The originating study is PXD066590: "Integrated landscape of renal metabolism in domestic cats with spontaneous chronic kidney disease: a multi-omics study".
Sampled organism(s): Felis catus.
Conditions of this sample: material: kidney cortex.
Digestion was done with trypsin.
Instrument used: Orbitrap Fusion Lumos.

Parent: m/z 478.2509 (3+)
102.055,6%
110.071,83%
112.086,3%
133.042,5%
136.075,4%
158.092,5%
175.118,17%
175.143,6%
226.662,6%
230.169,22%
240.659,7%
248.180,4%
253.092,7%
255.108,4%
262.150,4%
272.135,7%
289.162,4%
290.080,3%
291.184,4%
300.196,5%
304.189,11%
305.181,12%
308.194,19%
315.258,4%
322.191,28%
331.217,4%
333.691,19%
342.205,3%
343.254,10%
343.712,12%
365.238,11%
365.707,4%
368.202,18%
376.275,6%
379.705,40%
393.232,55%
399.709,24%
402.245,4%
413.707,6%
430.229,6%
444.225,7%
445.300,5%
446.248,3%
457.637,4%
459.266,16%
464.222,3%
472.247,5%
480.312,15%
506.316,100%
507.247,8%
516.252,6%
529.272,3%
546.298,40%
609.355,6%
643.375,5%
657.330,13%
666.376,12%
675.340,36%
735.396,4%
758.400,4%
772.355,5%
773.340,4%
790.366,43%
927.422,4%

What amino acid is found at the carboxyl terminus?
Arginine [R].

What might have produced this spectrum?
[+229.1629]-YLHDESGLNR
ID confidence: 0.99

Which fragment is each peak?
506.316  b2
110.071  imm H
393.232  b1
790.366  y7
379.705  b4²⁺
546.298  y5
675.340  y6
322.191  b3²⁺
230.169  whole tag
175.118  y1
459.266  y4
657.330  y6-H2O
365.238  a1
507.247  b7-H2O²⁺
272.135  y2-NH3
253.092  int. HD
444.225  b5²⁺
516.252  b7²⁺
102.055  imm E
643.375  b3
472.247  precursor-H2O³⁺
158.092  y1-NH3
772.355  y7-H2O
927.422  y8
289.162  y2
758.400  b4
773.340  y7-NH3
402.245  y3
136.075  imm Y
529.272  y5-NH3
112.086  imm R-NH3

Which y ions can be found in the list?
y1, y2, y3, y4, y5, y6, y7 and y8.

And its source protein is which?
Septin (SEPTIN2, A0ABI7XG04), residues 172 to 181.

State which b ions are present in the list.
b1, b2, b3, b4, b5 and b7.

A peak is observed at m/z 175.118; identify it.
The signal at m/z 175.118 corresponds to y1, namely the last residue (R), charge 1+.